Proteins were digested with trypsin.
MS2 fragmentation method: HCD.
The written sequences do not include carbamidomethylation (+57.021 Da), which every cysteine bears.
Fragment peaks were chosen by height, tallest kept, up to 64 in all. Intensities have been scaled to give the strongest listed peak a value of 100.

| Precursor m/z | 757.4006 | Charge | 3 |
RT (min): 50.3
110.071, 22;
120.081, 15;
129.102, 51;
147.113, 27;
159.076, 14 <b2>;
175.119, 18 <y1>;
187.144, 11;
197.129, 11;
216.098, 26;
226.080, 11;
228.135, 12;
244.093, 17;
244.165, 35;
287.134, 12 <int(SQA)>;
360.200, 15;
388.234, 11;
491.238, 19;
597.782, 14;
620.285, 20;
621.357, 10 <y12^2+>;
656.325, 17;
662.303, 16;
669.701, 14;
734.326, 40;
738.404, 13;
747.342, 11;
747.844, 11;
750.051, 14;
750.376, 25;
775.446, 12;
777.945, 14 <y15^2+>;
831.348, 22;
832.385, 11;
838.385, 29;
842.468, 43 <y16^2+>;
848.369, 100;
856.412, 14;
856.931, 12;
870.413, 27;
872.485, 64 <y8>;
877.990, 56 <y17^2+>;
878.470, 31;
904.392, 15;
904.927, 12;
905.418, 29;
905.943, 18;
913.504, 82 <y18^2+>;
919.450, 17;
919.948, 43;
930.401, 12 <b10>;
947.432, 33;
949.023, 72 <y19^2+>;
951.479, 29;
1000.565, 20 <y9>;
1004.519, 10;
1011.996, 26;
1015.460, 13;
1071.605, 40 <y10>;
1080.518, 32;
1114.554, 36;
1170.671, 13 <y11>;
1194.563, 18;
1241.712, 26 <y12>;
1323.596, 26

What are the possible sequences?
ASSQAAAEVDVAVAKPDLTSALR
Estimated confidence: 99%